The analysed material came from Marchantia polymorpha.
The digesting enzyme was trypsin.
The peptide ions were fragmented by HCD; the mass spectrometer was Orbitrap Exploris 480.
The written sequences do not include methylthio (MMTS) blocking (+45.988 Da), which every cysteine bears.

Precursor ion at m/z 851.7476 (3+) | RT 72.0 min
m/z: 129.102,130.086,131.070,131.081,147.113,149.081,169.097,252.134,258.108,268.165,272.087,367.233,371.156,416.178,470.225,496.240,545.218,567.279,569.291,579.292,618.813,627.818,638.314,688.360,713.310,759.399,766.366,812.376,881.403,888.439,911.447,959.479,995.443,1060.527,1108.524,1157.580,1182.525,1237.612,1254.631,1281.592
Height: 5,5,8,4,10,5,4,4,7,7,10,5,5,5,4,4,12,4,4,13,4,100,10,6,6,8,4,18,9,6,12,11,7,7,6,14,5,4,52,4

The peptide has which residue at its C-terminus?
Residue: lysine (K).

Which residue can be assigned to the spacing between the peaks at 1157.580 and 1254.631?
The spacing comes out at 97.051. That corresponds to proline (P), residue mass 97.053.

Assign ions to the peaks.
129.102 y1-H2O, 130.086 y1-NH3, 131.081 a2, 147.113 y1, 169.097 PA internal, 258.108 EQ internal, 268.165 PAV internal, 367.233 PAVV internal, 416.178 b4, 470.225 PTAEA internal, 496.240 PPTAE internal, 545.218 b5, 567.279 PPTAEA internal, 569.291 PAVVSD internal, 579.292 y11++, 618.813 y12-H2O++, 627.818 y12++, 688.360 y6, 713.310 b7, 759.399 y7, 812.376 b8, 888.439 y8, 911.447 b9, 959.479 y9, 1060.527 y10, 1157.580 y11, 1182.525 b12-H2O, 1237.612 y12-NH3, 1254.631 y12, 1281.592 b13-H2O

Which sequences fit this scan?
SAEQEPAVVSDSVPPTAEAAQDNIK
Est. probability: 0.99

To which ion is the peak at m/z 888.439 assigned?
m/z 888.439, ion y8, the last 8 residues (EAAQDNIK), charge 1+.

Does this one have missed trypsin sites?
No, none.

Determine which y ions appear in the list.
y1, y6, y7, y8, y9, y10, y11 and y12.